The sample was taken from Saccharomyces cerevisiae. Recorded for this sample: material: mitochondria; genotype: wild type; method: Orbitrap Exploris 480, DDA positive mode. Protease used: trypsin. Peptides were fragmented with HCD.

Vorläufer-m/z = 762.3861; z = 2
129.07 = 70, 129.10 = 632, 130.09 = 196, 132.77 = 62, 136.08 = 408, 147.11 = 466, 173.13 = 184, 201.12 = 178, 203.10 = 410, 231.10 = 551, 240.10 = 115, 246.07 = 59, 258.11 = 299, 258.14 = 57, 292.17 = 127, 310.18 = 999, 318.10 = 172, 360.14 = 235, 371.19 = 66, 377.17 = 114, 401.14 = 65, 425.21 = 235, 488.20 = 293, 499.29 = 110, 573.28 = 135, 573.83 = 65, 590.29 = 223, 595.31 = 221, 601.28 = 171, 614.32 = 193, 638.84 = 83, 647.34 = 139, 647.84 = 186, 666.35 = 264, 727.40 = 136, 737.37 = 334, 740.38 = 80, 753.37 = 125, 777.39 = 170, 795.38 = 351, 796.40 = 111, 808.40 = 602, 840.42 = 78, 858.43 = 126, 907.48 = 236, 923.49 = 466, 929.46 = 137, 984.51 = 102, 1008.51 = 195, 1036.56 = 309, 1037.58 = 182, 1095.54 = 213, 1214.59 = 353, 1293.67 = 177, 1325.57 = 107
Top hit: TEEQLKEAGIDYK
Confidence in the match: very high
Mods: none
Elemental formula: C66H106N16O25
Share of listed intensity explained: 65%
Cleavages seen: 9 of 12
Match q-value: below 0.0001
Protein match: Dihydrolipoyl dehydrogenase, mitochondrial (LPD1, P09624)
Taxon: Saccharomyces cerevisiae
Residues the ladder does not order: T1-E2, K6-E7, G9-I10
Marked peaks: 129.07 (int. AG) | 129.10 (y1-H2O) | 130.09 (y1-NH3) | 136.08 (imm(Y)) | 147.11 (y1) | 203.10 (a2) | 231.10 (b2) | 240.10 (int. EQ-H2O) | 258.11 (int. EQ) | 292.17 (y2-H2O) | 310.18 (y2) | 360.14 (b3) | 371.19 (int. EQL) | 425.21 (y3) | 488.20 (b4) | 595.31 (y5) | 601.28 (b5) | 647.34 (y11²⁺) | 647.84 (y11²⁺ iso1) | 666.35 (y6) | 753.37 (parent-H2O²⁺) | 777.39 (y7-H2O) | 840.42 (b7-H2O) | 858.43 (b7) | 923.49 (y8) | 929.46 (b8) | 1036.56 (y9) | 1214.59 (b11) | 1293.67 (y11)
Another precursor seems to contribute: LSDDSTVAFSNNQK (2+), giving 201.12 (b2) | 590.29 (y5) | 808.40 (y7) | 1008.51 (y9) | 1095.54 (y10)